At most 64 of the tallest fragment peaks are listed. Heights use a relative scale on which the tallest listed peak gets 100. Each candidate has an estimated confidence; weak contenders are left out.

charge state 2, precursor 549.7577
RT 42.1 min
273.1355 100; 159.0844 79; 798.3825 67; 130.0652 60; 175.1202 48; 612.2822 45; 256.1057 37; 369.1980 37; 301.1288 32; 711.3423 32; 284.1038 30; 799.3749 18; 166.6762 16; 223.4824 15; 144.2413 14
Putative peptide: NWSVNEGHR (0.99)
Modifications: none
Calculated monoisotopic mass: 1097.5003 Da
Precursor mass error: +0.5 ppm
Cleavages seen: 4 of 8
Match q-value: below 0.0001
Protein match: Nucleotide-binding protein SPD_1396 (SPD_1396, Q04JI2)
Taxon: Streptococcus pneumoniae
Precursor neutral mass: 1097.501 Da
Order not fixed by the main ion series: N1-W2, S3-V4, N5-E6, G7-H8
Fragment annotation: 175.1202 is y(1), 273.1355 is a(2), 284.1038 is b(2)-17, 301.1288 is b(2), 369.1980 is y(3), 612.2822 is y(5), 798.3825 is y(7)

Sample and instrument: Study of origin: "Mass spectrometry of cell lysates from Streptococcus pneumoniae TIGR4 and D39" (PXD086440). Species listed for the study: Streptococcus pneumoniae TIGR4 and Streptococcus pneumoniae D39. Proteins were digested with trypsin. These spectra were measured on Q Exactive HF.